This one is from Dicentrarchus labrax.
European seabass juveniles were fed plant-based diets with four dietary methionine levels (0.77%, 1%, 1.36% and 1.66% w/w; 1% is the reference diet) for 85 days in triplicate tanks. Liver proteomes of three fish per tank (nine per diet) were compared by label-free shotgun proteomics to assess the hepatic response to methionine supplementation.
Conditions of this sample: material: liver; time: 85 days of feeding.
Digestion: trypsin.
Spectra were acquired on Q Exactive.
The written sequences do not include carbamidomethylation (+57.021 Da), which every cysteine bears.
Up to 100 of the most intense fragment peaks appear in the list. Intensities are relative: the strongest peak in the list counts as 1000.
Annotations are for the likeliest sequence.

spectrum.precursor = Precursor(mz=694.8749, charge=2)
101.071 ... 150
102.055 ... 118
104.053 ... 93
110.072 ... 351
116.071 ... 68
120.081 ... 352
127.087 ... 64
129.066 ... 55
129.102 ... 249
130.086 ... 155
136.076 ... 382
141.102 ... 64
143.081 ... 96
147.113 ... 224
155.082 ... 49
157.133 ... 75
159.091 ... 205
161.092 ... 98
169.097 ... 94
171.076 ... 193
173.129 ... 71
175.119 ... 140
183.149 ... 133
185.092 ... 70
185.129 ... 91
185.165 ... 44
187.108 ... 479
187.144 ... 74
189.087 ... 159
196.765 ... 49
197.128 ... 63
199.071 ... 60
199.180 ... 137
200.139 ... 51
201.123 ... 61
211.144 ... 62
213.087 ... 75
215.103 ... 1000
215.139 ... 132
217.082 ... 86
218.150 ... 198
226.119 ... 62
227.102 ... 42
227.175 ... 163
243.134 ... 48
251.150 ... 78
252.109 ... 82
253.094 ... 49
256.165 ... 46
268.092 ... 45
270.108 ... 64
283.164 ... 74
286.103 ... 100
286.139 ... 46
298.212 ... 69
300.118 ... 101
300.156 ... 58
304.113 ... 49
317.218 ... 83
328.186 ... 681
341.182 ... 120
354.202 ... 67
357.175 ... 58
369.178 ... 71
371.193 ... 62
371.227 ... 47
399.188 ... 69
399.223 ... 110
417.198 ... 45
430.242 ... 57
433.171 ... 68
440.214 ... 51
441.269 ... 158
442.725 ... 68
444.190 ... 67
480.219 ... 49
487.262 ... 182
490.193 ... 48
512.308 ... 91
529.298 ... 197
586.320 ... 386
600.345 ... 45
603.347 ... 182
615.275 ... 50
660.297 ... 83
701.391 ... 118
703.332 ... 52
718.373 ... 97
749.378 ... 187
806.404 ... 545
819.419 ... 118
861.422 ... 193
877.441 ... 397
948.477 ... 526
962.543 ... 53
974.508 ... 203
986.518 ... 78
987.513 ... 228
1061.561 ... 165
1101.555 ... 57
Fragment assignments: 147.11 [y1 +K]; 218.15 [y2 +A]; 317.22 [y3 +V]; 529.30 [y5 +PD]; 586.32 [y6 +G]; 749.38 [y7 +Y]; 806.40 [y8 +G]; 877.44 [y9 +A]; 948.48 [y10 +A]; 1061.56 [y11 +L]; 215.10 [b2 +DV]; 328.19 [b3 +L]; 441.27 [b4 +L]; 512.31 [b5 +A]; 129.10 [y1-H2O]; 130.09 [y1-NH3]; 200.14 [y2-H2O]; 201.12 [y2-NH3]; 187.11 [a2]; 101.07 [AG-CO internal]; 127.09 [GP-CO internal]; 129.07 [AG internal]; 143.08 [AA internal]; 155.08 [GP internal]; 157.13 [LA-CO internal]; 185.09 [PD-CO internal]; 185.13 [LA internal]; 199.18 [LL-CO internal]; 213.09 [PD internal]; 227.18 [LL internal]; 256.17 [LAA internal]; 270.11 [GPD internal]; 286.14 [DVA internal]; 298.21 [LLA internal]; 369.18 [GPDV internal]; 433.17 [YGPD internal]; 136.08 [immonium Y]
Candidate: DVLLAAGYGPDVAK (firm)
Source protein: Sulfite oxidase (suox, A0A8C4EDH6) | Protein positions: 310-323 | Protein's organism: Dicentrarchus labrax | Order taken from the database: D1-V2, P10-D11